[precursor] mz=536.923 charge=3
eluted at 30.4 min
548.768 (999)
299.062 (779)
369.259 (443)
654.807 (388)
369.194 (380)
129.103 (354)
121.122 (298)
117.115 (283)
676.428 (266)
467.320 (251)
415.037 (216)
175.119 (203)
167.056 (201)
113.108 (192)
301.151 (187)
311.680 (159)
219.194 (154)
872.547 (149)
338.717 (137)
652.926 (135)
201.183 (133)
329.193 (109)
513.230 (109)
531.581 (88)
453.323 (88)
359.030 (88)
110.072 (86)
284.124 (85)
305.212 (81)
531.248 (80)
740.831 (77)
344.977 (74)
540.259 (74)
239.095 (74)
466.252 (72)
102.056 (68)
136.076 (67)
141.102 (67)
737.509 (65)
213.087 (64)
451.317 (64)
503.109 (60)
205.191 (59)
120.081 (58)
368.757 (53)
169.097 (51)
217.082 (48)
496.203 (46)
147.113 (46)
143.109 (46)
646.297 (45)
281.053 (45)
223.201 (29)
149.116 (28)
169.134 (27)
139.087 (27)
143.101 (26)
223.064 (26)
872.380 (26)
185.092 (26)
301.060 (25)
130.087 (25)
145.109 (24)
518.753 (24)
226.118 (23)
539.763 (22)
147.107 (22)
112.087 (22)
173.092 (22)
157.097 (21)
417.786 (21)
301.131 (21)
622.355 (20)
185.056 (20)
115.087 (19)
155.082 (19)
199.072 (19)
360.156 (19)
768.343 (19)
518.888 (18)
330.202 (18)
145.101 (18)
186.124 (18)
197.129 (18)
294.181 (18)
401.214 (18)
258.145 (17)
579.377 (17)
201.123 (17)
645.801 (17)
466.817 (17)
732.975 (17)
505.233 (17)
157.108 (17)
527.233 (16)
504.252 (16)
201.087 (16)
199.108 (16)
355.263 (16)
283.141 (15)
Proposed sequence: KGDPDPFDDRHPGR [0.99]
Mods: none; Theoretical neutral mass: 1607.7441 Da; Explained intensity: 37%; Bonds covered: 9 of 13; Protein match: DDB1- and CUL4-associated factor 1 (DCAF1, Q9Y4B6); Species: Homo sapiens; Order not shown by the fragments: P4-D5, P6-D8, P12-G13
Marked peaks:
110.072	imm. H
112.087	imm. R-NH3
120.081	imm. F
157.108	y1-H2O
169.097	b2-NH3
175.119	y1
186.124	b2
283.141	b3-H2O
284.124	b3-NH3
301.151	b3
311.680	y5++
329.193	y3
360.156	int(DPF)
369.194	y6++
466.252	y4
496.203	b5-NH3
513.230	b5
531.248	precursor-NH3+++
531.581	precursor-NH3+++ 13C
539.763	y9-H2O++
540.259	y9-NH3++
548.768	y9++
622.355	y5
645.801	y11-H2O++
646.297	y11-NH3++
654.807	y11++
740.831	y13++
768.343	int(PFDDRH)
872.380	b8

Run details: The sample comes from Homo sapiens. Experimental condition: material: kidney tissue; method: LC-MS/MS, Q Exactive HF. Cleaved with trypsin. Peptide fragmentation: HCD.